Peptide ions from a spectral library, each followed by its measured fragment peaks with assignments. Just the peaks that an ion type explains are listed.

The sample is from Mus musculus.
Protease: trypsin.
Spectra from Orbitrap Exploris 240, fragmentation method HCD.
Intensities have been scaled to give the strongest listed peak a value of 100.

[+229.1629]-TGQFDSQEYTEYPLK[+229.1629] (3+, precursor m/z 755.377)
  120.079 12.8 imm. F
  136.074 56.6 imm. Y
  213.083 5.4 int. TE-H2O
  230.166 26.7 cleaved tag
  231.094 3.6 int. TE
  247.104 9.5 int. YT-H2O
  258.104 6.5 int. QE
  265.114 5.9 int. YT
  293.705 8.4 y3++
  376.145 4.0 int. EYT-H2O
  376.270 42.1 y1+
  388.232 3.8 b2+
  394.153 4.2 int. EYT
  488.296 3.8 a3+
  489.353 25.6 y2+
  516.290 32.8 b3+
  586.403 100.0 y3+
  635.363 11.1 a4+
  663.357 19.7 b4+
  749.463 25.4 y4+
  778.380 40.5 b5+
  847.403 4.6 b6-H2O+
  865.413 22.3 b6+
  878.505 5.0 y5+
  975.460 5.2 b7-H2O+
  979.552 4.7 y6+
  993.466 20.5 b7+
  1094.511 7.4 a8+
  1104.501 3.9 b8-H2O+
  1122.507 25.2 b8+
  1142.616 4.0 y7+
Estimated confidence: secure

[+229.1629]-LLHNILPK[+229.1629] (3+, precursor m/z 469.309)
  110.070 60.6 imm. H
  200.136 7.4 int. NI-CO
  228.131 2.4 int. NI
  230.166 18.3 cleaved tag
  237.164 7.0 y2++
  252.105 3.8 int. HN
  297.198 56.2 b3++
  315.254 3.7 a1+
  343.249 15.8 b1+
  345.215 1.2 b4-H2O++
  354.218 81.5 b4++
  365.188 1.1 int. LHN
  376.270 26.3 y1+
  410.760 3.5 b5++
  428.337 4.6 a2+
  456.331 66.2 b2+
  473.321 100.0 y2+
  565.394 7.1 a3+
  568.393 1.9 y3-H2O+
  586.404 12.8 y3+
  593.388 38.5 b3+
  679.434 2.7 a4+
  699.485 1.7 y4+
  707.429 15.8 b4+
  820.511 1.8 b5+
Estimated confidence: secure

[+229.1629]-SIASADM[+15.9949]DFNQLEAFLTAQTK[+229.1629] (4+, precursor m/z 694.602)
  120.079 100.0 imm. F
  145.095 9.4 int. TA-CO
  173.089 8.8 int. TA
  197.125 8.3 int. LT-H2O
  201.084 7.3 int. EA
  215.136 7.0 int. LT
  230.166 18.3 cleaved tag
  243.105 13.3 int. NQ
  243.130 7.8 int. LE
  262.114 6.2 int. FN
  263.066 18.1 int. DM[+15.9949]
  294.185 12.4 y3-H2O++
  314.165 6.5 int. LEA
  317.198 9.1 b1+
  356.187 5.5 int. NQL
  376.270 59.3 y1+
  378.090 13.3 int. DM[+15.9949]D
  402.285 5.6 a2+
  430.280 23.1 b2+
  477.316 89.7 y2+
  501.315 50.2 b3+
  570.336 17.9 b4-H2O+
  587.364 11.2 y3-H2O+
  588.346 64.9 b4+
  605.372 67.7 y3+
  631.387 7.3 a5+
  641.372 6.6 b5-H2O+
  658.399 11.2 y4-H2O+
  659.382 41.8 b5+
  676.407 51.4 y4+
  759.443 12.7 y5-H2O+
  760.429 6.9 y5-NH3+
  774.406 80.5 b6+
  777.453 43.8 y5+
  890.535 12.2 y6+
  921.440 15.5 b7+
  972.466 17.5 b8-CH4SO+
  1018.458 6.2 b8-H2O+
  1019.597 5.2 y7-H2O+
  1036.465 44.9 b8+
  1183.530 13.1 b9+
  1297.564 11.2 b10+
Estimated confidence: secure

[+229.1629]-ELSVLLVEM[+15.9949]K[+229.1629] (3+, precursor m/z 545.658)
  230.166 9.4 cleaved tag
  359.207 10.8 b1+
  376.270 31.3 y1+
  459.306 22.6 y2-CH4SO+
  472.289 8.6 b2+
  523.302 12.8 y2+
  531.325 6.2 a3+
  541.308 10.6 b3-H2O+
  559.320 48.3 b3+
  588.346 52.2 y3-CH4SO+
  630.392 11.4 a4+
  634.329 3.1 y3-H2O+
  640.377 19.7 b4-H2O+
  652.344 21.1 y3+
  658.387 100.0 b4+
  687.411 16.5 y4-CH4SO+
  743.476 6.2 a5+
  751.409 6.2 y4+
  771.468 84.8 b5+
  800.497 4.4 y5-CH4SO+
  884.551 23.1 b6+
Estimated confidence: secure